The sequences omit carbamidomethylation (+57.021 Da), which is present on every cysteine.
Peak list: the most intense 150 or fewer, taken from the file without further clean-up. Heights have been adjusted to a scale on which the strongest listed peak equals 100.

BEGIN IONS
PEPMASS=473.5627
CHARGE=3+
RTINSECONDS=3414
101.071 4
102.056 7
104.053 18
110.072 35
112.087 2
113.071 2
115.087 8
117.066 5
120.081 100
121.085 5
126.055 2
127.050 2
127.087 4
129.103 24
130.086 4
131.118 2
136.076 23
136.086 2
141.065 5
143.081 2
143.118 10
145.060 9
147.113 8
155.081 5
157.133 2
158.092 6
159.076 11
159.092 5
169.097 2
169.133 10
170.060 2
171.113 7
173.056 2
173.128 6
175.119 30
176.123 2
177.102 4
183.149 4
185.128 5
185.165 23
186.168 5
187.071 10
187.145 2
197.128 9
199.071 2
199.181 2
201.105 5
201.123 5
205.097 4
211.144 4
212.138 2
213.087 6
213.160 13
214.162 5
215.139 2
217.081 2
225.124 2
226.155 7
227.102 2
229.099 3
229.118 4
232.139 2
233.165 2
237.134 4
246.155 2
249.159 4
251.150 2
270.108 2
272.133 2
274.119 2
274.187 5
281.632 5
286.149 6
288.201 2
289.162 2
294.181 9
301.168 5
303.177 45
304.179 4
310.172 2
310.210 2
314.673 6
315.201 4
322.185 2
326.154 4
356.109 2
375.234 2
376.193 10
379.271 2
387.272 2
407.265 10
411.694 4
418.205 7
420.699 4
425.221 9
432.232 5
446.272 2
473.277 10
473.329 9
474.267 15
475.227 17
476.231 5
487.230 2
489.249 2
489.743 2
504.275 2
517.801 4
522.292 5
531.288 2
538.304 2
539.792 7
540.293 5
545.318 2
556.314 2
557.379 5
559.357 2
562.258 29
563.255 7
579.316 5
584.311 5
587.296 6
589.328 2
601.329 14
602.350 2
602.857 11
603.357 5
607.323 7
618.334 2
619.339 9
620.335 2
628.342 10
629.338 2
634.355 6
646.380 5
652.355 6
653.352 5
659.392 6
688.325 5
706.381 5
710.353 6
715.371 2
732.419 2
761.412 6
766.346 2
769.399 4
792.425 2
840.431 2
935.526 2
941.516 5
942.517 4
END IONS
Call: MPPVIDGFSGDQR (prob. 99%)
Monoisotopic mass: 1417.6660 Da | Precursor error: +0.2 ppm | Share of listed intensity explained: 36% | Cleavages seen: 11 of 12 | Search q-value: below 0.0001 | Source protein: Peptidase, M13 (Neprilysin) family (MXAN_3160, Q1D7L0) | Species: Myxococcus xanthus
Fragment annotation: [(101.07, "Imm-Q"), (104.05, "Imm-M"), (112.09, "Imm-R-NH3"), (120.08, "Imm-F"), (121.09, "Imm-F isotope"), (158.09, "y1-NH3"), (175.12, "y1"), (176.12, "y1 isotope"), (201.11, "a2"), (229.10, "b2"), (281.63, "y5 2+"), (286.15, "y2-NH3"), (294.18, "int(PPV)"), (303.18, "y2"), (304.18, "y2 isotope"), (310.21, "int(PVI)"), (326.15, "b3"), (407.27, "int(PPVI)"), (418.21, "y3"), (425.22, "b4"), (475.23, "y4"), (476.23, "y4 isotope"), (522.29, "int(PPVID)"), (538.30, "b5"), (562.26, "y5"), (579.32, "int(PPVIDG)"), (710.35, "b7"), (766.35, "y7")]
Looks chimeric with: AFRPDAVAIHVLPESGGR [z=4] - y2 232.14, y3 289.16, y4 376.19, b5 587.30, y7 715.37, b9 941.52

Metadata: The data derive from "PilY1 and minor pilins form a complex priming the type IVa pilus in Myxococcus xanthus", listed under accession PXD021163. The material is from Myxococcus xanthus DK 1622. The sample: strain: DK1622 derivative. Proteins were proteolysed with trypsin. Data acquired on Q Exactive.